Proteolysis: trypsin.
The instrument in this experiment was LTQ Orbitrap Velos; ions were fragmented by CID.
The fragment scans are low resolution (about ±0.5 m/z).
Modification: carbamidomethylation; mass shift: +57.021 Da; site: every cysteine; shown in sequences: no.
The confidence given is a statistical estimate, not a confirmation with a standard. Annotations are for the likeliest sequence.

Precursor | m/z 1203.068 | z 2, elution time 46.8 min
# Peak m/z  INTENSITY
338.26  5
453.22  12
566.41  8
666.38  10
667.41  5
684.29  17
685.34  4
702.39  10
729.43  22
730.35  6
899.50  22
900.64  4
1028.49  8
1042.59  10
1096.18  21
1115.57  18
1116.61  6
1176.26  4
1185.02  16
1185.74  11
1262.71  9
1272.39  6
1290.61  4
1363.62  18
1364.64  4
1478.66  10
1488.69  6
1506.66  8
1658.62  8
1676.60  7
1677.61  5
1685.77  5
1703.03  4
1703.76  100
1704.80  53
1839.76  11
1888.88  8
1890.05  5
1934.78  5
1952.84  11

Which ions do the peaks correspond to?
338.26: y2 +YR, 453.22: y3 +D, 566.41: y4 +I, 729.43: y5 +Y, 899.50: y7 +GL, 1028.49: y8 +E, 1115.57: y9 +S, 1262.71: y10 +F, 1363.62: y11 +T, 1478.66: y12 +D, 1703.76: y14 +PQ, 1888.88: y16 +GQ, 1096.18: y20++, 702.39: b8, 1042.59: b11 +PQD, 1290.61: b13 +TF, 1506.66: b15 +SE, 1839.76: b18 +GLY, 1952.84: b19 +I, 1685.77: y14-H2O, 684.29: b8-H2O, 1488.69: b15-H2O, 1934.78: b19-H2O, 730.35: y5 isotope, 900.64: y7 isotope, 1116.61: y9 isotope, 1364.64: y11 isotope, 1704.80: y14 isotope, 1890.05: y16 isotope

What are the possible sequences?
#1 LTGGSTGQPQDTFSEGLYIDYR, almost certain